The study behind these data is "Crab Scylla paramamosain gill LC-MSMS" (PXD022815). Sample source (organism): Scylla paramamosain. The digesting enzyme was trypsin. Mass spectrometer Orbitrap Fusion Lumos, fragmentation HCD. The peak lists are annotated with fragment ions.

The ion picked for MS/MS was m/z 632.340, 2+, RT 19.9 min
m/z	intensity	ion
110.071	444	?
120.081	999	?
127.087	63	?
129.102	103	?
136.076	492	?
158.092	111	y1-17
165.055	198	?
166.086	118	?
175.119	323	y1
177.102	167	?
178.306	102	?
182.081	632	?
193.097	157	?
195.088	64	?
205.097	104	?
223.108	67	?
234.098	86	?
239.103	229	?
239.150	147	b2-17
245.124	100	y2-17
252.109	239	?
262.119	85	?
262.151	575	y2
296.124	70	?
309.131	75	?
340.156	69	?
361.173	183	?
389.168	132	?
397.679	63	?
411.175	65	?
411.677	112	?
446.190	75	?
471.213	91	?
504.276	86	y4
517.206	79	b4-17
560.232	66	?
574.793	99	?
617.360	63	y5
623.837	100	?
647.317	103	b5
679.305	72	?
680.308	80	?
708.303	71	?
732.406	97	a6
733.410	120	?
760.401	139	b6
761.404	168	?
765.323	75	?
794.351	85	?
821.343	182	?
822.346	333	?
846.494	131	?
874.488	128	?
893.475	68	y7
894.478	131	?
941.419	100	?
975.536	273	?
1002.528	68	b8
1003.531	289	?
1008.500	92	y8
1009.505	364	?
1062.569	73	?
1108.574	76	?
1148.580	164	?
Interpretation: VRDM[+31.9898]LILESR, probability 0.90
Modifications: dioxidation on M4; Monoisotopic mass: 1262.6653 Da; Intensity explained: 20%; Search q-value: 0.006; Neutral mass: 1262.665 Da